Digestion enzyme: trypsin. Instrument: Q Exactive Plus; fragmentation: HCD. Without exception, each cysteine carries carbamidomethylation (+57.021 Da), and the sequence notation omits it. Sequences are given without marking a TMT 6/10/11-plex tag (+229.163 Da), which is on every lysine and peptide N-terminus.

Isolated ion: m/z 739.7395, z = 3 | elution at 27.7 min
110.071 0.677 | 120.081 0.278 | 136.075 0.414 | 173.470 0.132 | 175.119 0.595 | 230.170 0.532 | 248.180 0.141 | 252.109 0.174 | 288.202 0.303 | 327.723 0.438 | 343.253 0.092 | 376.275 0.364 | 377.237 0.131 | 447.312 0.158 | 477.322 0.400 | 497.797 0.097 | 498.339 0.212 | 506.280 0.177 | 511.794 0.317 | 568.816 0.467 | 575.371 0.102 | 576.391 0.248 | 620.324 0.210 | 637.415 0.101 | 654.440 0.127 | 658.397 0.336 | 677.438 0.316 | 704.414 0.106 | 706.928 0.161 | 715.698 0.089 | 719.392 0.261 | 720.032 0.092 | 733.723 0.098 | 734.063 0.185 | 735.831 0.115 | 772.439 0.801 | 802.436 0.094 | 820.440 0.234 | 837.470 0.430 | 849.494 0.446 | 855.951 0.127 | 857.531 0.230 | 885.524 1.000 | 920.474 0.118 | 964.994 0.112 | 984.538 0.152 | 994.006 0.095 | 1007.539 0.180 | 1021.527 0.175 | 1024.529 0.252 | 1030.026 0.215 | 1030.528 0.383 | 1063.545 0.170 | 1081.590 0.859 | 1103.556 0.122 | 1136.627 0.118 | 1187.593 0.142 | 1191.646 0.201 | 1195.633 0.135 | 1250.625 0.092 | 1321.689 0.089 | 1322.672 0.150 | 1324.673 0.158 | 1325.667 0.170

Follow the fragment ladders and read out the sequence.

The neutral mass calculated from the precursor m/z 739.7395 and charge 3+ is 2216.197 Da.

y ladder (C-terminus first), start = water + proton (19.018):
y1 376.275: +357.257 = K(+229.16)
y2 477.322: +101.047 = T
y3 576.391: +99.069 = V
y4 677.438: +101.047 = T
y5 837.470: +160.032 = C(+57.02)
y6 984.538: +147.068 = F
y7 1081.590: +97.052 = P
y8 1195.633: +114.043 = N
Difference between MH+ and the last y ion: 1021.57 = an unresolved gap

b-ion series, N-terminus onward, starting at 1.007 (a proton):
b1 343.253: +342.246 = L/I with the terminal +229.16
b 658.397: +315.144 = an unresolved gap
b 772.439: +114.042 = N
b 885.524: +113.085 = L/I
b 1136.627: +251.103 = possibly H + N

Across the two ladders, b 885.524 to the complement of y 1195.633: 137.05 = H

These steps get as far as L[gap 315.144]NLHNPFCTVTK, leaving the gaps open. Mass does not tell L from I, so L stands for either.

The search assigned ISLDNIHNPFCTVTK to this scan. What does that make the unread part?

315.144 Da is SLD, whose residues add up to 315.143.
Total: 2216.203 Da calculated, 2216.197 Da from the precursor.

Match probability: 0.99
Ion assignments:
* 885.524 = b6
* 1081.590 = y7
* 772.439 = b5
* 110.071 = imm(H)
* 230.170 = intact tag
* 568.816 = b8^2
* 837.470 = y5
* 477.322 = y2
* 376.275 = y1
* 658.397 = b4
* 511.794 = b7^2
* 677.438 = y4
* 120.081 = imm(F)
* 576.391 = y3
* 820.440 = y5-17
* 857.531 = a6
* 734.063 = prec-17^3
* 252.109 = int(HN)
* 984.538 = y6
* 1195.633 = y8
* 1136.627 = b8
* 343.253 = b1